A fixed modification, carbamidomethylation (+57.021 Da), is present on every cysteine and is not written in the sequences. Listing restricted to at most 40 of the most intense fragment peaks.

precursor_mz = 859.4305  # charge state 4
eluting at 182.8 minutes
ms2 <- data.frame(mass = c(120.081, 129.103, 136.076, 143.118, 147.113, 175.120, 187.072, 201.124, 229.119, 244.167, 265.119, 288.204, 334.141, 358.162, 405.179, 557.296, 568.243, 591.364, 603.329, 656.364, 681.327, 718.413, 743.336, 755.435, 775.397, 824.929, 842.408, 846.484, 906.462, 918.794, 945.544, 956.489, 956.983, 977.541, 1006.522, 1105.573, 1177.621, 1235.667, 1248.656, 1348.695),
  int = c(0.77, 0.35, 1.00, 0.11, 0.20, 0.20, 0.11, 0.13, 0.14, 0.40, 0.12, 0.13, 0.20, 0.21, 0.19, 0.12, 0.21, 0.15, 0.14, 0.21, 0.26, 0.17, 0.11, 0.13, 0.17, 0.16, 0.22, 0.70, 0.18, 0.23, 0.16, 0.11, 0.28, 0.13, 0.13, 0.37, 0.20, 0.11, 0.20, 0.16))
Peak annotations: 147.113 [y1 +K] | 244.167 [y2 +P] | 591.364 [y5 +PHI] | 846.484 [y8 +PSA] | 1235.667 [y12] | 775.397 [y15++ +ANE] | 824.929 [y16++ +V] | 906.462 [y17++ +Y] | 956.983 [y18++ +T] | 1006.522 [y19++ +V] | 918.794 [y27+++] | 956.489 [y28+++ +I] | 187.072 [b2 +GE] | 334.141 [b3 +F] | 405.179 [b4 +A] | 568.243 [b5 +Y] | 681.327 [b6 +I] | 129.103 [y1-H2O] | 201.124 [internal VT] | 265.119 [internal TY] | 603.329 [internal PSAPHI] | 120.081 [F immonium] | 136.076 [Y immonium]
Peptide call: GEFAYIGPDGVT[Dehydrated]YAVTYVANEGGFQPSAPHIPK, 20% / GEFAYIGPD[Dehydrated]GVTYAVTYVANEGGFQPSAPHIPK, 15%
Observed mass: 3433.693 Da

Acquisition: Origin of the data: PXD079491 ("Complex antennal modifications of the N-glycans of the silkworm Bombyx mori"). The material is from Bombyx mori. Sample details: extract: HILIC glycopeptide enrichment, trypsin in-solution digest. Proteolysis was carried out with trypsin. The instrument in this experiment was Q Exactive HF; ions were fragmented by HCD.